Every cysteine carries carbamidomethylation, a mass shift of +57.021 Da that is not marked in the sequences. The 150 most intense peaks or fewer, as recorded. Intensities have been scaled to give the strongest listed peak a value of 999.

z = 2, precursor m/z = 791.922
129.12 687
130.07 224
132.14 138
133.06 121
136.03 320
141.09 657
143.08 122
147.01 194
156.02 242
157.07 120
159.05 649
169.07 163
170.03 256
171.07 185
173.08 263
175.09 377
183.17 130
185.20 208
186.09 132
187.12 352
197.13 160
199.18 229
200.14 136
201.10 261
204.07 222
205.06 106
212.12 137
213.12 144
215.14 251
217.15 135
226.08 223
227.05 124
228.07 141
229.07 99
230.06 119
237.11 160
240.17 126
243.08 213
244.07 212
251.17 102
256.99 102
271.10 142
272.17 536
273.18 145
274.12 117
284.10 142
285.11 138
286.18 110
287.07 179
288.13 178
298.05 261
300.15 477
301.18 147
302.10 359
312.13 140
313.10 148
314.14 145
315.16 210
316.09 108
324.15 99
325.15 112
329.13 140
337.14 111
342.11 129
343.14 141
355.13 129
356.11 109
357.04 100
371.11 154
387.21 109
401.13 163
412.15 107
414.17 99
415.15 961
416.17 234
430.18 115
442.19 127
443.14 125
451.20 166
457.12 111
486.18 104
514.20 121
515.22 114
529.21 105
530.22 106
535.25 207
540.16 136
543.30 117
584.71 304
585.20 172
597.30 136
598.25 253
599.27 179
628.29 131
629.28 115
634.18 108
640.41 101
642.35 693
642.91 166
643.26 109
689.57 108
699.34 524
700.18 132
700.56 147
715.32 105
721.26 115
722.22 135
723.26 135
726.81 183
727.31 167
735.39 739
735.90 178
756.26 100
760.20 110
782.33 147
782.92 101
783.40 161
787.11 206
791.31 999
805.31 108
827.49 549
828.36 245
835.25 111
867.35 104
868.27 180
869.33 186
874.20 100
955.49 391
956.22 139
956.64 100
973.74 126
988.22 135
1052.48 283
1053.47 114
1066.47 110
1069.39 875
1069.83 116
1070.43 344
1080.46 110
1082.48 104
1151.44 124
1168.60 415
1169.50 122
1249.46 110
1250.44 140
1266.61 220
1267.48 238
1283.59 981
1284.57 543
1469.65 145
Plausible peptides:
#1 IWDVNQKTFYLR (confident)
PTMs: none; Chemical formula: C75H111N19O19; Intensity explained: 39%; Neutral mass: 1581.829 Da
Annotation: y_1 = 175.09, y_2 = 288.13, y_3 = 451.20, y_4 = 598.25, y_5 = 699.34, y_6 = 827.49, y_7 = 955.49, y_8 = 1069.39, y_9 = 1168.60, y_9++ = 584.71, y_10 = 1283.59, y_10++ = 642.35, y_11 = 1469.65, y_11++ = 735.39, b_2 = 300.15, b_3 = 415.15, b_4 = 514.20, b_5 = 628.29, b_6 = 756.26, y_2-NH3 = 271.10, y_8-NH3 = 1052.48, y_10-NH3 = 1266.61, b_7-NH3 = 867.35, a_2 = 272.17, a_3 = 387.21, p-H2O++ = 782.92, Imm-Y = 136.03, Imm-W = 159.05, b_3 iso1 = 416.17, y_5 iso1 = 700.18, y_6 iso1 = 828.36, y_8-NH3 iso1 = 1053.47, y_9 iso1 = 1169.50, y_10 iso1 = 1284.57

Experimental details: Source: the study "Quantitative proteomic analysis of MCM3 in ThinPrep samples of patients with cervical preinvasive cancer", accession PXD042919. The sample was obtained from Homo sapiens. Conditions of this sample: material: cervical cytology cells (ThinPrep liquid-based sample); method: Orbitrap Fusion Lumos, DDA. The digestion used trypsin. Fragment masses are of low resolution, good to about 0.5 m/z.